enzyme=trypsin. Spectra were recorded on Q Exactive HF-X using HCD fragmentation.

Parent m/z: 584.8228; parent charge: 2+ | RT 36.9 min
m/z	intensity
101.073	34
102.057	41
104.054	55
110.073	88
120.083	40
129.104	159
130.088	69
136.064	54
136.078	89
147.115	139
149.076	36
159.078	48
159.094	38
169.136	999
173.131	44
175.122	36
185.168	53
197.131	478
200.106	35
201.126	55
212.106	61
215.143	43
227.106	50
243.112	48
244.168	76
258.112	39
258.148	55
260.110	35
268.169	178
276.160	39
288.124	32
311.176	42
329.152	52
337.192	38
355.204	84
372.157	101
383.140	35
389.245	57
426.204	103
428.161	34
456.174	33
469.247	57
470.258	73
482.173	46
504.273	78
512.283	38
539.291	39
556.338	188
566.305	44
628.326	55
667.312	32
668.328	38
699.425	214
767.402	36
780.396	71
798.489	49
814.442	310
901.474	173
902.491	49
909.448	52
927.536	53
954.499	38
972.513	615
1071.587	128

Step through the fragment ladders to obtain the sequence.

For the precursor at m/z 584.8228 in charge state 2+, the neutral mass is 1167.631 Da.

Here is the y series, read from the C-terminus and starting from water plus a proton (19.018):
y1 147.115: +128.097 = K
y2 276.160: +129.045 = E
y3 389.245: +113.085 = L/I
y4 504.273: +115.028 = D
y 814.442: +310.169 = an open gap
y 901.474: +87.032 = S
y 972.513: +71.039 = A
y 1071.587: +99.074 = V
Remaining mass between the last y ion and MH+: 97.05 = P

Take a proton (1.007) as the start and read the b series from the N-terminus:
b2 197.131: +196.124 = a gap that may be P + V (this step gives no order)
b3 268.169: +71.038 = A
b4 355.204: +87.035 = S
b6 566.305: +211.101 = a gap that may be N + P (this step gives no order)
b8 780.396: +214.091 = a gap that may be D + V (this step gives no order)
Mass difference, last b ion to MH+ minus H2O: 370.23 = an open gap

From b 566.305, y 504.273 and the neutral mass: 99.07 = V

These singly charged ions give only part of the sequence: PVAS[211.101 Da]VDLEK. Any L could be I.

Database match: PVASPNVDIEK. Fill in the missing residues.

Gap 211.101 -> PN (211.096)
The whole peptide comes to 1167.614 Da, against 1167.631 measured.

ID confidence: 99%
Fragment ions:
  147.115 y1
  276.160 y2
  389.245 y3
  504.273 y4
  814.442 y7
  901.474 y8
  972.513 y9
  1071.587 y10
  197.131 b2
  268.169 b3
  355.204 b4
  566.305 b6
  780.396 b8
  129.104 y1-H2O
  130.088 y1-NH3
  258.148 y2-H2O
  954.499 y9-H2O
  337.192 b4-H2O
  169.136 a2
  159.078 int(AS)
  212.106 int(PN)
  311.176 int(PNV)
  329.152 int(NVD)
  426.204 int(PNVD)
  539.291 int(PNVDI)
  102.057 immonium E